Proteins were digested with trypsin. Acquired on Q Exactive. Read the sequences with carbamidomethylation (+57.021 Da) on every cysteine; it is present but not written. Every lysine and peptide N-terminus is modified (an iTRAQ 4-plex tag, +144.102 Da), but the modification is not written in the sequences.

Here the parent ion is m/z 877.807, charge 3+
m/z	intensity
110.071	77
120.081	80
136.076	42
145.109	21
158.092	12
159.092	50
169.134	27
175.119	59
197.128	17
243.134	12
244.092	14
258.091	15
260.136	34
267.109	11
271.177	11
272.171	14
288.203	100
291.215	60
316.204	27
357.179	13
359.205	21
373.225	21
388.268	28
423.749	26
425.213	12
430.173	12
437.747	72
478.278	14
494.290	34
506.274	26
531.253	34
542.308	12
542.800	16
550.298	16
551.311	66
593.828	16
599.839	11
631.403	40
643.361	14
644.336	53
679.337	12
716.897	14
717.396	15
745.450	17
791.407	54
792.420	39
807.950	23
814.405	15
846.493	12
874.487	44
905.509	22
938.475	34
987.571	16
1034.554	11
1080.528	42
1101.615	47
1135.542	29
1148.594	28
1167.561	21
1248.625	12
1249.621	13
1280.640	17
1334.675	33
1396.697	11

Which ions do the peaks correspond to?
y1 175.119; y2 288.203; y4 550.298; y5 679.337; y6 792.420; y7 905.509; y8 1034.554; y9 1148.594; y10 1334.675; b3 631.403; b3++ 316.204; b4 745.450; b4++ 373.225; b5 874.487; b5++ 437.747; b6 987.571; b6++ 494.290; b7 1101.615; b7++ 551.311; b8++ 599.839; y1-NH3 158.092; y2-NH3 271.177; y13-NH3++ 814.405; b7-H2O++ 542.308; b7-NH3++ 542.800; a5 846.493; internal PV-CO 169.134; internal PV 197.128; internal EL 243.134; internal NE 244.092; internal NEL 357.179; internal WNE 430.173; F immonium 120.081; W immonium 159.092; tag ion 145.109

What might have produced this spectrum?
KVDNELNPVWNEILEFDLR
ID confidence: 0.99

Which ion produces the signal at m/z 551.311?
At m/z 551.311: b7++, corresponding to the first 7 residues (KVDNELN), charge 2+.

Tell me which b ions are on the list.
b3, b4, b5, b6, b7 and b8.

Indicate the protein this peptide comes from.
Myoferlin (Myof, Q69ZN7), residues 37 to 55.